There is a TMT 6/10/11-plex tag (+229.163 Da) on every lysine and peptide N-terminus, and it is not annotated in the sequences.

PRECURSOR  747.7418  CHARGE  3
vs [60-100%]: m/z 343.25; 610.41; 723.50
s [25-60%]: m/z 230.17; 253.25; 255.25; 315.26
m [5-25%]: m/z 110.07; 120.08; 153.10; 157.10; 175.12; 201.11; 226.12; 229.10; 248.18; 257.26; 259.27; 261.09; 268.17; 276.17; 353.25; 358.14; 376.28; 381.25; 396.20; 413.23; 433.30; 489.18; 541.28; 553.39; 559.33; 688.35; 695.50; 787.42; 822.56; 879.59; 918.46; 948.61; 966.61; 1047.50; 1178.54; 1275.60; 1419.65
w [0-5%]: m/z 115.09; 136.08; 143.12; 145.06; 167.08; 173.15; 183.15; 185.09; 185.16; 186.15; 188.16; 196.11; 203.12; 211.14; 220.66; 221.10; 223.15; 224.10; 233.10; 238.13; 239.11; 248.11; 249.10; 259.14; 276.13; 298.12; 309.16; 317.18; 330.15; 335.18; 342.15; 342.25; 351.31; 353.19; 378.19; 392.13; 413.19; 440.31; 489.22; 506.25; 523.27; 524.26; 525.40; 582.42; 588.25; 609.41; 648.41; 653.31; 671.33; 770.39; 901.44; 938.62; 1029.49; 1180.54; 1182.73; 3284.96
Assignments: y1 +R (175.12), y2 +T (276.17), y3 +H (413.23), y4 +Q (541.28), y5 +F (688.35), y6 +V (787.42), y7 +M (918.46), y8 +E (1047.50), y8^2 (524.26), y9 +M (1178.54), y10 +P (1275.60), y12 +GS (1419.65), b1 +I (343.25), b2 +P (440.31), b3 +L (553.39), b4 +G (610.41), b5 +I (723.50), b6 +V (822.56), b7 +G (879.59), b8 +S (966.61), y2-17 (259.14), y3-17 (396.20), y4-18 (523.27), y5-17 (671.33), y6-17 (770.39), y7-17 (901.44), y8-18 (1029.49), b8-18 (948.61), a1 (315.26), a3 (525.40), a4 (582.42), a5 (695.50), a8 (938.62), int. GS (145.06), int. VG (157.10), int. SP-18 (167.08), int. PL-28 (183.15), int. SP (185.09), int. PM-28 (201.11), int. PL (211.14), int. HT-18 (221.10), int. PM (229.10), int. ME-28 (233.10), int. HT (239.11), int. ME (261.09), int. PLG (268.17), int. FQ (276.13), int. PME (358.14), int. MVF (378.19), int. PLGI (381.25), int. MEM (392.13), int. FQH (413.19), int. PMEM (489.18), int. MVFQ (506.25), int. PMEMV (588.25), imm. H (110.07), imm. F (120.08), whole tag (230.17)
Rank 1: IPLGIVGSPMEMVFQHTR (prob. 99%)
Mods: only the fixed ones | Elemental formula: C98[13C]4H166N25[15N]O26S2 | Calculated mass: 2240.2013 Da | Mass error: +1.0 ppm | Bond coverage: 17 of 17 | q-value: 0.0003 | Taxon: Pisum sativum | Precursor neutral mass: 2240.204 Da

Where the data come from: The sample analysed here came from Lathyrus oleraceus subsp. oleraceus. Sample conditions: material: seed protein isolate. Enzyme: trypsin. Measurements were performed with Q Exactive as the instrument.